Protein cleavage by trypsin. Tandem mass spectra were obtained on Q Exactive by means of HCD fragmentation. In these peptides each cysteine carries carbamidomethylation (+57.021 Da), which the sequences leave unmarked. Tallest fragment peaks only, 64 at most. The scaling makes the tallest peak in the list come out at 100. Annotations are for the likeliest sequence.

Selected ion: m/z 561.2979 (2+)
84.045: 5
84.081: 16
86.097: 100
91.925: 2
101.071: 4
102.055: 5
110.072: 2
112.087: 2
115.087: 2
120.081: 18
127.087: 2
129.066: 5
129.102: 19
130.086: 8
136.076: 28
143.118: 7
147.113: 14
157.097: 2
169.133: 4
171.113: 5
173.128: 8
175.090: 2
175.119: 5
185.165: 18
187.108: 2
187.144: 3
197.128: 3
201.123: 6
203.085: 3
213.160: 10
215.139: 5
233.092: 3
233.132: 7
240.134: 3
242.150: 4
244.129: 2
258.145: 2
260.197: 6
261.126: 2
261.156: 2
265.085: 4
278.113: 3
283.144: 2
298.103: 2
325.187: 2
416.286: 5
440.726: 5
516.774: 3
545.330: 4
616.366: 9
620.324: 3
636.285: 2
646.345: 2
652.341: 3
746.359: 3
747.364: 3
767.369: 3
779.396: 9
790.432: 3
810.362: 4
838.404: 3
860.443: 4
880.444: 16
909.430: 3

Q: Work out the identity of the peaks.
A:
y1	147.113
y2	260.197
y4	416.286
y5	545.330
y6	616.366
y7	779.396
y8	880.444
y8^2+	440.726
b2	129.066
b3	242.150
y1-18	129.102
y1-17	130.086
y10-18^2+	516.774
b4-18	325.187
a2	101.071
int GL-28	143.118
int GV	157.097
int GL	171.113
int VL-28	185.165
int LT-28	187.144
int LT-18	197.128
int VL	213.160
int LT	215.139
int TM[+31.9898]	265.085
imm. E-18	84.045
imm. K-17	84.081
imm. L/I	86.097
imm. E	102.055

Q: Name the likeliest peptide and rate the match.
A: AGLTM[+31.9898]AEGVLK - 0.90

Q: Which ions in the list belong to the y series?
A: y1, y2, y4, y5, y6, y7 and y8.

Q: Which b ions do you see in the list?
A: b2 and b3.